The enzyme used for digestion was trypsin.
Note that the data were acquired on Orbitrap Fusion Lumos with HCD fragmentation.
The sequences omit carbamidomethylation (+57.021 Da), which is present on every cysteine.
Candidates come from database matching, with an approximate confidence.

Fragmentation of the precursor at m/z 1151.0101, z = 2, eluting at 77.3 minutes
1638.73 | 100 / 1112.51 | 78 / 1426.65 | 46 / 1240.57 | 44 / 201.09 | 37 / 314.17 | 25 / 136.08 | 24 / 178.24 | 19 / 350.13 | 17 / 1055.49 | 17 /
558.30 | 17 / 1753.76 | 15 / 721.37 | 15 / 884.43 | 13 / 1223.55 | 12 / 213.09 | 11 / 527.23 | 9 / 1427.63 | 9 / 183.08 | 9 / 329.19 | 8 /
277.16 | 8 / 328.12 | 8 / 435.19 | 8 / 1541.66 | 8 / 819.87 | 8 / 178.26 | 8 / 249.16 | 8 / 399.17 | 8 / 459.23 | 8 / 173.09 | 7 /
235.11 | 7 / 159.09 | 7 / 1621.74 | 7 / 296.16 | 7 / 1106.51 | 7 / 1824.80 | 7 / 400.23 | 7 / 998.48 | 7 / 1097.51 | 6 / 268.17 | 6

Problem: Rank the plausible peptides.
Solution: EAIYADPDWQGGNYYGTAGPR
Probability correct: 99%

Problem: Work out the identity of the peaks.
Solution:
immonium Y 136.08
immonium W 159.09
a2 173.09
b2-H2O 183.08
b2 201.09
DP internal 213.09
YA internal 235.11
IY-CO internal 249.16
IY internal 277.16
b3-H2O 296.16
b3 314.17
DPD internal 328.12
y3 329.19
YAD internal 350.13
PDW internal 399.17
y4 400.23
b4-H2O 459.23
PDWQ internal 527.23
y6 558.30
y7 721.37
y15 2+ 819.87
y8 884.43
y9 998.48
y10 1055.49
y11 1112.51
y12-NH3 1223.55
y12 1240.57
y13 1426.65
y14 1541.66
y15 1638.73
y16 1753.76
y17 1824.80

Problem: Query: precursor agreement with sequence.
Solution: The error is -3.4 ppm, given a calculated m/z of 1151.0140.

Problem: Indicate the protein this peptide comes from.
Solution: Homoserine O-acetyltransferase (metXA, Q2RIW8), residues 193 to 213; the same sequence is also encoded elsewhere (other genes: 1).